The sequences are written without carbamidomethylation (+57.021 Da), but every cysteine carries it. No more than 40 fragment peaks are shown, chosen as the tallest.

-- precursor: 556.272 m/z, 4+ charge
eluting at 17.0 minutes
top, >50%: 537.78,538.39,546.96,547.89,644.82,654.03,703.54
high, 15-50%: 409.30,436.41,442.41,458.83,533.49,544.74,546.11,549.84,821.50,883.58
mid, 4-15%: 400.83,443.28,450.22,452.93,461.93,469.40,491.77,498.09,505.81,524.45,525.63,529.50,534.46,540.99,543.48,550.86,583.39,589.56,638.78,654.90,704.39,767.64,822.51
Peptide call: YKPVSNQVECHPYFTQPK, 0.90
Modified residues: only the fixed ones
Elemental formula: C101H148N26O29S
Calculated mass: 2221.0626 Da
Explained intensity: 24%
Protein match: Aldo-keto reductase family 1 member D1 (AKR1D1, A0A9L0RGR8)
Location: 227-244
Protein's organism: Equus caballus
Precursor neutral mass: 2221.059 Da
Interpreted peaks: 409.30 [b7++], 458.83 [b8++], 589.56 [y9++], 654.03 [y10++], 703.54 [y11++], 767.64 [y12++]

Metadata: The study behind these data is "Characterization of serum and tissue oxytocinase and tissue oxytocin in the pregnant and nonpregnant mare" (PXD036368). The sample comes from Equus caballus. The protease used was trypsin. Acquisition instrument: Orbitrap Fusion. Expect fragment mass errors of up to 0.5 m/z.